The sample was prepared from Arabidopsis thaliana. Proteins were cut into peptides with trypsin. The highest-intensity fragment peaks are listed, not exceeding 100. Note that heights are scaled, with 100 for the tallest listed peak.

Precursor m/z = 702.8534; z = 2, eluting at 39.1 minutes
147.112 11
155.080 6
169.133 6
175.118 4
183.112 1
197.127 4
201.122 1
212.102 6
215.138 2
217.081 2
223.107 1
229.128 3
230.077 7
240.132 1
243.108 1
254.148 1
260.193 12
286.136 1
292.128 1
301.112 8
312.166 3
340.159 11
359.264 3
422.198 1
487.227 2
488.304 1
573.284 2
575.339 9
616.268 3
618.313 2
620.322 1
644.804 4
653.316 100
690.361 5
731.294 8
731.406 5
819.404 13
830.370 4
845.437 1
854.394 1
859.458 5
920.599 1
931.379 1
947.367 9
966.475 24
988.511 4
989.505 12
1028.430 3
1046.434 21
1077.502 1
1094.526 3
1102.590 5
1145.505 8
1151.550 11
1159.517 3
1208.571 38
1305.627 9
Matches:
1. VPGGQFEDSEVLK, 99%
Modified residues: none
Molecular formula: C62H97N15O22
Error: -0.7 ppm
Share of listed intensity explained: 78%
Bonds covered: 12 of 12
Measured neutral mass: 1403.692 Da
Marked peaks:
- 147.112: y1
- 155.080: internal-PG
- 169.133: a2
- 197.127: b2
- 212.102: internal-PGG
- 217.081: internal-SE
- 243.108: internal-GGQ
- 254.148: b3
- 260.193: y2
- 340.159: internal-PGGQ
- 359.264: y3
- 422.198: b5-NH3
- 487.227: internal-PGGQF
- 488.304: y4
- 575.339: y5
- 616.268: internal-PGGQFE
- 644.804: y12-NH3^2
- 653.316: y12^2
- 690.361: y6
- 819.404: y7
- 830.370: b8
- 966.475: y8
- 1028.430: b10-H2O
- 1046.434: b10
- 1077.502: y9-NH3
- 1094.526: y9
- 1145.505: b11
- 1151.550: y10
- 1208.571: y11
- 1305.627: y12